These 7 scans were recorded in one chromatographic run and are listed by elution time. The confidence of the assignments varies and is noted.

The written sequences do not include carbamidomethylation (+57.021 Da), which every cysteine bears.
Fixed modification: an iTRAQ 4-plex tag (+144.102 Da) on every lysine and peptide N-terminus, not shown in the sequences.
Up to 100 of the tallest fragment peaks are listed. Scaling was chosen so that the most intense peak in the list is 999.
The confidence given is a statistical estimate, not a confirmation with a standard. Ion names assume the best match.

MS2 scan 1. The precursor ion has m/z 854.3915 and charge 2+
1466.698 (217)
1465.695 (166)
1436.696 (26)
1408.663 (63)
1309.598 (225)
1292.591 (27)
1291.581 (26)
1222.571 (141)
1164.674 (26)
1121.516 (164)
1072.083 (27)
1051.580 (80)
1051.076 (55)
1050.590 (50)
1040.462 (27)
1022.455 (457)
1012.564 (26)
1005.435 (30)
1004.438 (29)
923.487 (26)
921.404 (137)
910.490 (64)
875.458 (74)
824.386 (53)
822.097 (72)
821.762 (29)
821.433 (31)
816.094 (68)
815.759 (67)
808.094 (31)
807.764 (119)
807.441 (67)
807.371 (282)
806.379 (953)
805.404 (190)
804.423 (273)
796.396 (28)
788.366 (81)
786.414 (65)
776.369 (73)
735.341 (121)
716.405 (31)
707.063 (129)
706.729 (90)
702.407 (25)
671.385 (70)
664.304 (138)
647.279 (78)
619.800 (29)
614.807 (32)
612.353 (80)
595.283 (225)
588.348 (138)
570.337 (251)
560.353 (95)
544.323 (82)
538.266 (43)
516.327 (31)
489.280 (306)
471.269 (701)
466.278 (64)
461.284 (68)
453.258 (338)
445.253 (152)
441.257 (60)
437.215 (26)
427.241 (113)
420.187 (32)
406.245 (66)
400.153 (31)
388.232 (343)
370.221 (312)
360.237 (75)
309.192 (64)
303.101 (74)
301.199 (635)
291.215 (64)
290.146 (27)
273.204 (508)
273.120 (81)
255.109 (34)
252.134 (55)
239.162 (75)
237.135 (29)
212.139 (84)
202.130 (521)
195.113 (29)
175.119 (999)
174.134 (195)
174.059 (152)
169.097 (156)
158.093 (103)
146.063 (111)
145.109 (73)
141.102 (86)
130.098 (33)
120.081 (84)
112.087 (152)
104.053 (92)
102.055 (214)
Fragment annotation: 175.119 = y1 +R, 290.146 = y2 +D, 437.215 = y3 +F, 538.266 = y4 +T, 595.283 = y5 +G, 202.130 = b1 +G, 301.199 = b2 +V, 388.232 = b3 +S, 489.280 = b4 +T, 588.348 = b5 +V, 804.423 = b7 +TD, 875.458 = b8 +A, 158.093 = y1-NH3, 273.120 = y2-NH3, 420.187 = y3-NH3, 664.304 = y6-H3PO4, 735.341 = y7-H3PO4, 806.379 = y8-H3PO4, 921.404 = y9-H3PO4, 1022.455 = y10-H3PO4, 1121.516 = y11-H3PO4, 1222.571 = y12-H3PO4, 1309.598 = y13-H3PO4, 1408.663 = y14-H3PO4, 370.221 = b3-H2O, 471.269 = b4-H2O, 570.337 = b5-H2O, 671.385 = b6-H2O, 786.414 = b7-H2O, 174.134 = a1, 273.204 = a2, 360.237 = a3, 461.284 = a4, 560.353 = a5, 805.404 = precursor-H3PO4(2+), 112.087 = imm. R-NH3, 120.081 = imm. F, 145.109 = cleaved tag
Peptide: GVSTVTDAAS(ph)GTFDR
Probability correct: 99%
Other contenders: none
PTMs: phosphorylation on S10 | Calculated mass: 1706.7634 Da

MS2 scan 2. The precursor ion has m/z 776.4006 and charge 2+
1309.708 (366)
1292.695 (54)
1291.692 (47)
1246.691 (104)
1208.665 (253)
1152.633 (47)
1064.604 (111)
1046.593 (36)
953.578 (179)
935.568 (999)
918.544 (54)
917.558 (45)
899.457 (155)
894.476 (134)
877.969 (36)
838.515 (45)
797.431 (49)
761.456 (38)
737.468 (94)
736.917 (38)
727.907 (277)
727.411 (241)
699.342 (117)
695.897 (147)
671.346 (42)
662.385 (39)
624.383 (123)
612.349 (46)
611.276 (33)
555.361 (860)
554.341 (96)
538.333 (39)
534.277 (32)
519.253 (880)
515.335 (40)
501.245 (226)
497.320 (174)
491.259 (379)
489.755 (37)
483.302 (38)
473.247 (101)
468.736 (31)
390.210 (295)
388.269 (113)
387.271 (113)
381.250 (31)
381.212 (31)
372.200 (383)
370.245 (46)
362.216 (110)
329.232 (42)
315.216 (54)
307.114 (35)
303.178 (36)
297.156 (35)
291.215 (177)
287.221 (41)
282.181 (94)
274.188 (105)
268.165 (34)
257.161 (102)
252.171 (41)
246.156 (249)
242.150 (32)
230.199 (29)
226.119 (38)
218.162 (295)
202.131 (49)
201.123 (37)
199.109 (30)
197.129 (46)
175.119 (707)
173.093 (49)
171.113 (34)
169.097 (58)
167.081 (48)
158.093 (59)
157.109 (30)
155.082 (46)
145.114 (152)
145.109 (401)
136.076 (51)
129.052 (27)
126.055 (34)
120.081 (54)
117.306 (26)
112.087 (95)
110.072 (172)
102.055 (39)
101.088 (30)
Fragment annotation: 175.119 = y1 +R, 274.188 = y2 +V, 387.271 = y3 +L, 555.361 = y5 +PA, 246.156 = b1 +T, 303.178 = b2 +G, 390.210 = b3 +S, 519.253 = b4 +E, 157.109 = y1-H2O, 158.093 = y1-NH3, 257.161 = y2-NH3, 370.245 = y3-NH3, 538.333 = y5-NH3, 624.383 = y6-H3PO4, 737.468 = y7-H3PO4, 838.515 = y8-H3PO4, 935.568 = y9-H3PO4, 1064.604 = y10-H3PO4, 1208.665 = y12-H3PO4, 372.200 = b3-H2O, 501.245 = b4-H2O, 699.342 = b6-H2O, 899.457 = b8-H3PO4, 218.162 = a1, 362.216 = a3, 491.259 = a4, 727.411 = precursor-H3PO4(2+), 169.097 = internal-PA, 171.113 = internal-PT-CO, 199.109 = internal-PT, 282.181 = internal-PAL, 381.250 = internal-PALV, 102.055 = imm. E, 112.087 = imm. R-NH3, 145.109 = cleaved tag, 727.907 = precursor-H3PO4(2+) 13C
Peptide: TGSEPTLS(ph)PALVR
Probability correct: 99%
Other contenders: none
PTMs: phosphorylation on S8 | Calculated mass: 1550.7827 Da

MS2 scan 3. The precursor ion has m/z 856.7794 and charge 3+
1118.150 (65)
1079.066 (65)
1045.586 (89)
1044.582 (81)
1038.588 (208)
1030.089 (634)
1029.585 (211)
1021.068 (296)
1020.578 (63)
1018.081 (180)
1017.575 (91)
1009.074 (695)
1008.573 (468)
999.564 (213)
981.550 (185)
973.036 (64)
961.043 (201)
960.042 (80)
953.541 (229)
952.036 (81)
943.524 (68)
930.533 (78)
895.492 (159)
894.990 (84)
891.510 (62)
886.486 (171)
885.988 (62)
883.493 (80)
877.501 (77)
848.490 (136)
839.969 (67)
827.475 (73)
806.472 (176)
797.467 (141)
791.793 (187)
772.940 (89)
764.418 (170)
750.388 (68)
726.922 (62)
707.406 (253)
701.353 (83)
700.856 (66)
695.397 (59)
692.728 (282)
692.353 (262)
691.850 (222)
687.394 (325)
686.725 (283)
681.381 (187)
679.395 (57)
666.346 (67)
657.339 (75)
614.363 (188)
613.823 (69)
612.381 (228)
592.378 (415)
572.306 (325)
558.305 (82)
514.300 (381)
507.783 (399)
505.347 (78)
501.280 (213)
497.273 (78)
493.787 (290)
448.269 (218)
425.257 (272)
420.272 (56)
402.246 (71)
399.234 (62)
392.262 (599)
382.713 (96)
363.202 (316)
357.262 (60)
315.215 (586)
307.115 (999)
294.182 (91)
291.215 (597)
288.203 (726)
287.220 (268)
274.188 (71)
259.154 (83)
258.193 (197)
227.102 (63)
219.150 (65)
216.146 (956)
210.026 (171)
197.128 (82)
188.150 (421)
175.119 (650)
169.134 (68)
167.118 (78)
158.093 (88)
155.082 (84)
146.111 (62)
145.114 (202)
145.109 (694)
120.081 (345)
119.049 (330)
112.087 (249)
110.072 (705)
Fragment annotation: 291.215 = y1 +K, 146.111 = y1(2+), 392.262 = y2 +T, 505.347 = y3 +L, 592.378 = y4 +S, 707.406 = y5 +D, 806.472 = y6 +V, 953.541 = y7 +F, 258.193 = b1 +L, 357.262 = b2 +V, 695.397 = b5 +SNH, 274.188 = y1-NH3, 764.418 = b6-H3PO4, 382.713 = b6-H3PO4(2+), 877.501 = b7-H3PO4, 507.783 = b8-H3PO4(2+), 572.306 = b9-H3PO4(2+), 666.346 = b11-H3PO4(2+), 110.072 = imm. H, 120.081 = imm. F, 145.109 = cleaved tag
Peptide: LVSNHS(ph)LHETSSVFVDSLTK
Probability correct: 80%
Other contenders: LVS(ph)NHSLHETSSVFVDSLTK - 10%

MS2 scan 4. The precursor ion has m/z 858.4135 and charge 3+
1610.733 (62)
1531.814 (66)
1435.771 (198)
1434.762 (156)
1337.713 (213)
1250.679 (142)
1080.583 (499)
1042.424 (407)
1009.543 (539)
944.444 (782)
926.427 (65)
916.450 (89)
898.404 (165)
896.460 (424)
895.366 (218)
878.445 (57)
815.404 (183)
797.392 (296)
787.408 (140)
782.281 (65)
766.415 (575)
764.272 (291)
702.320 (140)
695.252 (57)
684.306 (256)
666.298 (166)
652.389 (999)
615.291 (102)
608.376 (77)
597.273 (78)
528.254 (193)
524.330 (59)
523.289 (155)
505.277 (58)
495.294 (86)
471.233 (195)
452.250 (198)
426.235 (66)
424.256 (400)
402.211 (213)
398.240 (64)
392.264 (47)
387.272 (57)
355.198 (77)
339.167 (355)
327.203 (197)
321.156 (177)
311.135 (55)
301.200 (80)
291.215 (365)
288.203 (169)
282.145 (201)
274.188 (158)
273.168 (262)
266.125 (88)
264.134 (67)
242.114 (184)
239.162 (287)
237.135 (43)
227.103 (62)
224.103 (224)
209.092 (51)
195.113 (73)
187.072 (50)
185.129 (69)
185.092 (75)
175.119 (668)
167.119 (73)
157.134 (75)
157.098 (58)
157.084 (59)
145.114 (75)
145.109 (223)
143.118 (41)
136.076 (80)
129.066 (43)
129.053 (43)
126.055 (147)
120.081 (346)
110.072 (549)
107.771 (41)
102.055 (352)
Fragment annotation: 175.119 = y1 +R, 288.203 = y2 +L, 387.272 = y3 +V, 524.330 = y4 +H, 652.389 = y6 +GA, 896.460 = y8 +ED, 1009.543 = y9 +L, 505.277 = y9(2+), 1080.583 = y10 +A, 1250.679 = y12 +GL, 1337.713 = y13 +S, 1434.762 = y14 +P, 1531.814 = y15 +P, 766.415 = y15(2+), 273.168 = b1 +Q, 402.211 = b2 +E, 1042.424 = b8, 878.445 = y8-H2O, 471.233 = b3-H3PO4, 528.254 = b4-H3PO4, 615.291 = b5-H3PO4, 695.252 = b5-H2O, 702.320 = b6-H3PO4, 782.281 = b6-H2O, 815.404 = b7-H3PO4, 895.366 = b7-H2O, 944.444 = b8-H3PO4, 129.066 = internal-GA, 157.098 = internal-PS-CO, 157.134 = internal-LA-CO, 167.119 = internal-PP-CO, 185.092 = internal-PS, 185.129 = internal-LA, 195.113 = internal-PP, 209.092 = internal-EP-H2O, 224.103 = internal-PSG-H2O, 227.103 = internal-EP, 237.135 = internal-HV, 242.114 = internal-PSG, 264.134 = internal-PPS-H2O, 266.125 = internal-GAH, 282.145 = internal-PPS, 339.167 = internal-PPSG, 355.198 = internal-PSGL, 426.235 = internal-PSGLA, 452.250 = internal-PPSGL, 523.289 = internal-PPSGLA, 102.055 = imm. E, 110.072 = imm. H, 145.109 = cleaved tag, 1435.771 = y14 13C
Peptide: QES(ph)GSSLEPPSGLALEDGAHVLR
Probability correct: 95%
Other contenders: none
PTMs: phosphorylation on S3 | Calculated mass: 2572.2292 Da

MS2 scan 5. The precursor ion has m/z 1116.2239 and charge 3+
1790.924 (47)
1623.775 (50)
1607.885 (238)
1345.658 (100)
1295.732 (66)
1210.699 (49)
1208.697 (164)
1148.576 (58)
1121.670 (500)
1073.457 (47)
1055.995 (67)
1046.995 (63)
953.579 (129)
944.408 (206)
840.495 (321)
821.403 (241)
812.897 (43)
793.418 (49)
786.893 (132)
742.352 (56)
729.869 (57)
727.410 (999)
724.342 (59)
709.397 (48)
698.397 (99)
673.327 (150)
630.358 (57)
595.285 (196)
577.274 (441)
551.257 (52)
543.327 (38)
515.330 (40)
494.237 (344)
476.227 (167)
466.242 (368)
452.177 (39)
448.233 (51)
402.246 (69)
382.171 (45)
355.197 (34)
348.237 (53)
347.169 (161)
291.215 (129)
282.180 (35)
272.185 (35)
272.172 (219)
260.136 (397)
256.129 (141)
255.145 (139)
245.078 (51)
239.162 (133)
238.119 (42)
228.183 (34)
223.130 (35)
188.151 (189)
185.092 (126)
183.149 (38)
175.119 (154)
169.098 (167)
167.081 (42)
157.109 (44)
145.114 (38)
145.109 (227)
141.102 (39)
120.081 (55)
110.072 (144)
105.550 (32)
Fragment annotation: 175.119 = y1 +R, 272.172 = y2 +P, 543.327 = y5 +AVT, 630.358 = y6 +S, 727.410 = y7 +P, 840.495 = y8 +L, 953.579 = y9 +L, 1121.670 = y11 +PA, 1208.697 = y12 +S, 1295.732 = y13 +S, 1607.885 = y16 +PTN, 260.136 = b1 +D, 347.169 = b2 +S, 494.237 = b3 +F, 595.285 = b4 +T, 742.352 = b5 +F, 944.408 = b7 +SD, 1073.457 = b8 +E, 1345.658 = b9 +K, 673.327 = b9(2+), 729.869 = b10(2+) +L, 786.893 = b11(2+) +N, 157.109 = y1-H2O, 255.145 = y2-NH3, 709.397 = y7-H2O, 476.227 = b3-H2O, 577.274 = b4-H2O, 724.342 = b5-H2O, 821.403 = b12-H3PO4(2+), 466.242 = a3, 141.102 = internal-PA-CO, 167.081 = internal-SP-H2O, 169.098 = internal-PA, 185.092 = internal-SP, 238.119 = internal-SPA-H2O, 245.078 = internal-DE, 256.129 = internal-SPA, 282.180 = internal-PAL, 355.197 = internal-PSAV, 402.246 = internal-EK, 515.330 = internal-EKL, 120.081 = imm. F, 145.109 = cleaved tag
Peptide: DSFTFSDEKLNS(ph)PTNSSPALLPSAVTPR
Probability correct: 99%
Other contenders: none
PTMs: phosphorylation on S12 | Calculated mass: 3345.6374 Da

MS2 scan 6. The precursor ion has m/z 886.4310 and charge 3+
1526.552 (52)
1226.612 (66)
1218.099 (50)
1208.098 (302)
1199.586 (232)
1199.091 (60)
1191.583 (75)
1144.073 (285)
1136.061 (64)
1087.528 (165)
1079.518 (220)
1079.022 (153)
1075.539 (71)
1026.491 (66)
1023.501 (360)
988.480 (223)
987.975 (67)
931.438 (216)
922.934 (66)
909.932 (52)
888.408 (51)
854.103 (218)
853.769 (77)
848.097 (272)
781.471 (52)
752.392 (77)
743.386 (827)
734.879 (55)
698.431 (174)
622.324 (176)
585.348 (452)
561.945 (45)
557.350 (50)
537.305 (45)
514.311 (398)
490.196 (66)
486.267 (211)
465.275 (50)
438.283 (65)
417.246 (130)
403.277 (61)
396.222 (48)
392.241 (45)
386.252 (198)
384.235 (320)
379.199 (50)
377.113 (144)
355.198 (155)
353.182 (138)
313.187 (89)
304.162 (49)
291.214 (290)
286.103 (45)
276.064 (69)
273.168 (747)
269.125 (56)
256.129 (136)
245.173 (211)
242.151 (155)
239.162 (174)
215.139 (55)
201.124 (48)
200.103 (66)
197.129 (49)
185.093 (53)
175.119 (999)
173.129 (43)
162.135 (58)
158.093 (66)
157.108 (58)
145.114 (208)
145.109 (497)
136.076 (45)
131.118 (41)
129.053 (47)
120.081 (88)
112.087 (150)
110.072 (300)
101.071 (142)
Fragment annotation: 175.119 = y1 +R, 304.162 = y2 +E, 417.246 = y3 +L, 273.168 = b1 +Q, 386.252 = b2 +L, 514.311 = b3 +Q, 585.348 = b4 +A, 698.431 = b5 +L, 157.108 = y1-H2O, 158.093 = y1-NH3, 486.267 = y4-H3PO4, 622.324 = y11-H3PO4(2+), 743.386 = y13-H3PO4(2+), 931.438 = y16-H3PO4(2+), 987.975 = y17-H3PO4(2+), 1023.501 = y18-H3PO4(2+), 1087.528 = y19-H3PO4(2+), 1144.073 = y20-H3PO4(2+), 781.471 = b6-H2O, 245.173 = a1, 557.350 = a4, 853.769 = precursor-H3PO4(3+), 173.129 = internal-SL-CO, 197.129 = internal-LT-H2O, 200.103 = internal-QA, 201.124 = internal-SL, 215.139 = internal-LT, 242.151 = internal-LQ, 276.064 = internal-CD, 313.187 = internal-LQA, 377.113 = internal-TCD, 490.196 = internal-LTCD, 101.071 = imm. Q, 112.087 = imm. R-NH3, 145.109 = cleaved tag, 854.103 = precursor-H3PO4(3+) 13C
Peptide: QLQALTCDLESLRGTNES(ph)LER
Probability correct: 90%
Other contenders: QLQALTCDLES(ph)LRGTNESLER - 5%
PTMs: phosphorylation on S18 | Calculated mass: 2656.2649 Da

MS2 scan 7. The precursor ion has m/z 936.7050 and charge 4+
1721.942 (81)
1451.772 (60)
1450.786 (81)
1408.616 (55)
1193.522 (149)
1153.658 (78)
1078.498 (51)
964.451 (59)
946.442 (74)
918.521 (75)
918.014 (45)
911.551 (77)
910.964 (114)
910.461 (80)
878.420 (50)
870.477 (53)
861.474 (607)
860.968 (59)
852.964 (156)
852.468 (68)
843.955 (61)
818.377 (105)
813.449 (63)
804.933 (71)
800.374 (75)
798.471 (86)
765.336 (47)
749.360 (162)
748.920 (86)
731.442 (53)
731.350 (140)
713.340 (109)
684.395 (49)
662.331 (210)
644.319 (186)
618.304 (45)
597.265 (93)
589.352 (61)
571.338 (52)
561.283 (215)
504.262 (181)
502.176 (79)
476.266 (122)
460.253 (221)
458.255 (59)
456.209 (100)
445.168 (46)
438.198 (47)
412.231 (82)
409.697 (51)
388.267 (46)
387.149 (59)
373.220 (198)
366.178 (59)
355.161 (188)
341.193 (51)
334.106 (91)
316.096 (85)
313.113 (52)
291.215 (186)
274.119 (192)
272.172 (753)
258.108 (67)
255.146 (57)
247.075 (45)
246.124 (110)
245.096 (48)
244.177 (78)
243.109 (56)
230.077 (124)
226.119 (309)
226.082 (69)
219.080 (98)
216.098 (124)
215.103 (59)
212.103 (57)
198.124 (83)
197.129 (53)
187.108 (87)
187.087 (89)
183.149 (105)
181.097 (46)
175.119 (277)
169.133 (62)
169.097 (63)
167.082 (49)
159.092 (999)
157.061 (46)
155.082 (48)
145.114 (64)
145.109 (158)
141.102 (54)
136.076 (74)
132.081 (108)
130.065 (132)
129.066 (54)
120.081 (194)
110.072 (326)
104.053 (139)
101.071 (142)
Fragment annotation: 175.119 = y1 +R, 272.172 = y2 +P, 910.461 = y14(2+), 244.177 = b1 +V, 373.220 = b2 +E, 504.262 = b3 +M, 561.283 = b4 +G, 662.331 = b5 +T, 749.360 = b6 +S, 964.451 = b8 +SQ, 1078.498 = b9 +N, 1193.522 = b10 +D, 255.146 = y2-NH3, 341.193 = y3-H3PO4, 412.231 = y4-H3PO4, 798.471 = y6-H3PO4, 911.551 = y7-H3PO4, 1153.658 = y9-H3PO4, 684.395 = y11-H3PO4(2+), 748.920 = y12-H3PO4(2+), 1721.942 = y14-H3PO4, 861.474 = y14-H3PO4(2+), 918.014 = y15-H3PO4(2+), 644.319 = b5-H2O, 731.350 = b6-H2O, 818.377 = b7-H2O, 946.442 = b8-H2O, 476.266 = a3, 187.108 = internal-DV-CO, 198.124 = internal-PQ-CO, 215.103 = internal-DV, 216.098 = internal-SQ, 219.080 = internal-MS, 226.119 = internal-PQ, 230.077 = internal-ND, 243.109 = internal-QN, 246.124 = internal-SW-CO, 247.075 = internal-DM, 258.108 = internal-QE, 274.119 = internal-SW, 316.096 = internal-DMS-H2O, 334.106 = internal-DMS, 355.161 = internal-PQE, 445.168 = internal-SQND, 456.209 = internal-PQET, 101.071 = imm. Q, 104.053 = imm. M, 159.092 = imm. W, 145.109 = cleaved tag, 910.964 = y14(2+) 13C, 918.521 = y15-H3PO4(2+) 13C
Peptide: VEMGTSSQNDVDMSWIPQETLNQINKAS(ph)PR
Probability correct: 90%
Other contenders: none
PTMs: phosphorylation on S28 | Calculated mass: 3742.7576 Da

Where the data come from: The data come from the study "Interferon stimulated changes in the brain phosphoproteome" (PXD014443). The specimen is from Mus musculus. Sample details: material: primary astrocytes; extract: singly phosphorylated peptides; fraction: 2. Digested with trypsin. MS instrument: Q Exactive.